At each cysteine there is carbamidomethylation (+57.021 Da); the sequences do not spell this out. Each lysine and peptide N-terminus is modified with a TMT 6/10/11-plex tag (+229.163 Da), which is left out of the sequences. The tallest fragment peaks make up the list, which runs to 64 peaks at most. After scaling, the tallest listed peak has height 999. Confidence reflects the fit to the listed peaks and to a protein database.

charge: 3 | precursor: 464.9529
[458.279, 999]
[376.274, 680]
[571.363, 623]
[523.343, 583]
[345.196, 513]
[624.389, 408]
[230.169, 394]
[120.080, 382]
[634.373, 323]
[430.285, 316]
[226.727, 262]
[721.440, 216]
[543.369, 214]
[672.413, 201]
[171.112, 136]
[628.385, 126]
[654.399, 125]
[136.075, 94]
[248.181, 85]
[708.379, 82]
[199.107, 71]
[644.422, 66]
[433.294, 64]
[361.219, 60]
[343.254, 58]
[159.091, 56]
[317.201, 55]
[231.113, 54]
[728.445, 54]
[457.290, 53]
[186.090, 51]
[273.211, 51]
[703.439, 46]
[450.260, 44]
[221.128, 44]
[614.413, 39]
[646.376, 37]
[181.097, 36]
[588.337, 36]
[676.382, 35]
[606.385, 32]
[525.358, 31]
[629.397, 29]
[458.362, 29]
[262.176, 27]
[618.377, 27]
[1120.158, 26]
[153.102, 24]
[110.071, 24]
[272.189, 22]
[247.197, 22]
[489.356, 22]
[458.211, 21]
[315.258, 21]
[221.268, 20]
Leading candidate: DLLTPTFK (likely); or DLITPTFK (long shot)
Neutral mass: 1391.837 Da
Ion assignments (top candidate):
120.080 → F immonium
171.112 → internal-TP-28
181.097 → internal-TP-18
199.107 → internal-TP
230.169 → tag ion
262.176 → y2^2+
317.201 → a1
345.196 → b1
376.274 → y1
430.285 → a2
458.279 → b2
523.343 → y2
543.369 → a3
571.363 → b3
606.385 → y3-18
624.389 → y3
644.422 → a4
654.399 → b4-18
672.413 → b4
703.439 → y4-18
721.440 → y4

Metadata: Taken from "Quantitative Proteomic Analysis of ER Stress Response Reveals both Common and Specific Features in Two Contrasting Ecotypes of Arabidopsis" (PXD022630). Organism: Arabidopsis thaliana. Experimental condition: material: whole seedlings. Enzyme: trypsin. Instrument = Q Exactive; fragmentation = HCD.